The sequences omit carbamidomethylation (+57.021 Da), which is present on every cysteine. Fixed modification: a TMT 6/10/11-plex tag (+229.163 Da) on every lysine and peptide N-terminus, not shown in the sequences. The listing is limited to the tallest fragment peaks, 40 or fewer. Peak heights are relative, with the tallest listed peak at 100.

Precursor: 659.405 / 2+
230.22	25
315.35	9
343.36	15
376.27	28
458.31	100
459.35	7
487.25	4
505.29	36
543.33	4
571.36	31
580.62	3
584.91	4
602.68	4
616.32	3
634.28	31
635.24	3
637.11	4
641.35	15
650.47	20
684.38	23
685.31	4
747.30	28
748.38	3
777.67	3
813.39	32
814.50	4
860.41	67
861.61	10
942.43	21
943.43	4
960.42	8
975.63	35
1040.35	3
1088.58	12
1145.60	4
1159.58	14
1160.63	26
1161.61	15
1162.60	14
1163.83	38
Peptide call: LDLLEEK
Confidence in the match: 0.99
Mods: only the fixed ones; Elemental formula: C54[13C]8H106N10[15N]2O18; Theoretical neutral mass: 1316.7957 Da; Protein: Acetyl-CoA carboxylase 1 (ACACA, Q13085); Position in protein: 39-45; Taxon: Homo sapiens
Identified fragments: 315.35 = a1, 343.36 = b1, 376.27 = y1, 458.31 = b2, 459.35 = b2 isotope, 487.25 = y2-H2O, 505.29 = y2, 543.33 = a3, 571.36 = b3, 616.32 = y3-H2O, 634.28 = y3, 635.24 = y3 isotope, 650.47 = parent-H2O^2+, 684.38 = b4, 685.31 = b4 isotope, 747.30 = y4, 748.38 = y4 isotope, 813.39 = b5, 814.50 = b5 isotope, 860.41 = y5, 861.61 = y5 isotope, 942.43 = b6, 943.43 = b6 isotope, 975.63 = y6

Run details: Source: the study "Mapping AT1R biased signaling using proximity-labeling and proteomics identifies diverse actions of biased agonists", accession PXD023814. Species of origin: Homo sapiens. Doxycycline-induced AT1R-APEX cells, biotin-phenol/H2O2 labeling, TCA precipitation, streptavidin enrichment, LysC/trypsin on-bead digestion, SL-TMT labeling and pooling, Sep-Pak C18; Orbitrap Fusion / Fusion Lumos LC-MS/MS. Recorded for this sample: material: cells (streptavidin-enriched proximity-labeled proteins); genotype: doxycycline-inducible AT1R-APEX overexpression; extract: biotin-streptavidin enrichment; method: TMT multiplexed labeling, Orbitrap. The digestion used trypsin. Peptides were fragmented with CID. Fragment masses are of low resolution, good to about 0.5 m/z.